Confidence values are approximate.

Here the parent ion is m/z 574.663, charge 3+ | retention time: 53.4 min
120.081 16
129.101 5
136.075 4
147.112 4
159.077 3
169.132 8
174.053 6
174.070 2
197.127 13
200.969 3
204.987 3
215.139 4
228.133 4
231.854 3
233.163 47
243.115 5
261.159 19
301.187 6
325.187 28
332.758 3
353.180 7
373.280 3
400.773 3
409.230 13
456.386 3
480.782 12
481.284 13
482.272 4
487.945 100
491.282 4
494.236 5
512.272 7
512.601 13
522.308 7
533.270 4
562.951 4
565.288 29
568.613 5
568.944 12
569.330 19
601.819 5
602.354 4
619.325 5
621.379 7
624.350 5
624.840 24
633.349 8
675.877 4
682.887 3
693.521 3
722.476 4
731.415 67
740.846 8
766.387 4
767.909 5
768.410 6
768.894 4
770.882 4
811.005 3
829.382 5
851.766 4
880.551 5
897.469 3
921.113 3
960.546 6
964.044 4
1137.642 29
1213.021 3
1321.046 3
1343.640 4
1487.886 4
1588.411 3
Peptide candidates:
  LFPVQPC(+57.02)SAVHLLLK: very strong, 99%
Mods: carbamidomethylation on C7 | Monoisotopic mass: 1720.9698 Da | Bond coverage: 7 of 14 | Neutral mass: 1720.967 Da
Peak assignments:
Imm-F 120.081
y1-H2O 129.101
y1 147.112
a2 233.163
b2 261.159
PVQ internal 325.187
y3 373.280
y13+++ 487.945
y10++ 569.330
y11-H2O++ 624.350
y11-NH3++ 624.840
y11++ 633.349
y12++ 682.887
y13++ 731.415
y8 880.551
y10 1137.642

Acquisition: Experimental condition: run type: standard. Fragmented by HCD. No biological sample was used; the peptides were synthesised.